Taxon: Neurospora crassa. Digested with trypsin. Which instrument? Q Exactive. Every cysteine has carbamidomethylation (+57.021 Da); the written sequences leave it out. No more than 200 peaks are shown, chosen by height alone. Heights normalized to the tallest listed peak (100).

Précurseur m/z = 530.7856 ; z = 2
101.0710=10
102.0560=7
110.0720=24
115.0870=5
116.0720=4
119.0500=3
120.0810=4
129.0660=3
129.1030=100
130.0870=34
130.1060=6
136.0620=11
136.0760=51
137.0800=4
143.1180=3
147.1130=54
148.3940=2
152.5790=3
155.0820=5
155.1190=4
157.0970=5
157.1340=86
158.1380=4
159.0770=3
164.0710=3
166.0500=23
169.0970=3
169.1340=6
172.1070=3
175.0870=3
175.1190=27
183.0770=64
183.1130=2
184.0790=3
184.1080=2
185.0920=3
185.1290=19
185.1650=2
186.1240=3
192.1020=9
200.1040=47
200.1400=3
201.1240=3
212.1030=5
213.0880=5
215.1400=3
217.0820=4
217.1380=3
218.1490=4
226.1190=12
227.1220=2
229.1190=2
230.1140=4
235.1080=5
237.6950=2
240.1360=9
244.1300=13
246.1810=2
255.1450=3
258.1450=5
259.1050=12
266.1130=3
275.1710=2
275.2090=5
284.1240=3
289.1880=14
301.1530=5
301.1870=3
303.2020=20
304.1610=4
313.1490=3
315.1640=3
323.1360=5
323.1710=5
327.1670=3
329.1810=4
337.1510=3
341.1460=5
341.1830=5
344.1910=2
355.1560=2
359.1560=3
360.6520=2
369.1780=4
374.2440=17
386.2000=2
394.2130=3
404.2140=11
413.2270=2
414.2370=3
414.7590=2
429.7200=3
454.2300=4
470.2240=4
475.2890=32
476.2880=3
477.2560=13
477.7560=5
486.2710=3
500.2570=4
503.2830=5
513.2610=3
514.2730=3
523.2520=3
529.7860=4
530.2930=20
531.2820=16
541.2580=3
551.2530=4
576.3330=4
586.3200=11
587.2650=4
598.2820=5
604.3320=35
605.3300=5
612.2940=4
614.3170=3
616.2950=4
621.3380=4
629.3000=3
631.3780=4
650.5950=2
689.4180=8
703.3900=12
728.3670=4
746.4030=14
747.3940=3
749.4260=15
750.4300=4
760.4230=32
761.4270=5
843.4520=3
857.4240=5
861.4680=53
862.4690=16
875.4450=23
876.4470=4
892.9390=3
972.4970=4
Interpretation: AQTGVETAGVK
Match probability: 0.99
Calculated mass: 1059.5560 Da
Mass error: +0.6 ppm
Intensity explained: 47%
Bond coverage: 9 of 10
From protein: Probable electron transfer flavoprotein subunit beta (NCU07733, Q7S8Q8)
Protein positions: 25-35
Taxon: Neurospora crassa
Precursor neutral mass: 1059.557 Da
Order not shown by the fragments: A1-Q2
Peak assignments:
147.1130,y1 +K
246.1810,y2 +V
303.2020,y3 +G
374.2440,y4 +A
475.2890,y5 +T
604.3320,y6 +E
703.3900,y7 +V
760.4230,y8 +G
861.4680,y9 +T
200.1040,b2 +AQ
301.1530,b3 +T
129.1030,y1-H2O
130.0870,y1-NH3
586.3200,y6-H2O
843.4520,y9-H2O
972.4970,y10-NH3
486.2710,y10-H2O^2
183.0770,b2-NH3
284.1240,b3-NH3
341.1460,b4-NH3
172.1070,a2
212.1030,int. TAG-H2O
230.1140,int. TAG
240.1360,int. TGV-H2O
258.1450,int. TGV
329.1810,int. TAGV
359.1560,int. ETAG
101.0710,imm. Q
102.0560,imm. E
130.1060,y1-H2O+i
184.0790,b2-NH3+i
476.2880,y5+i
605.3300,y6+i
761.4270,y8+i
862.4690,y9+i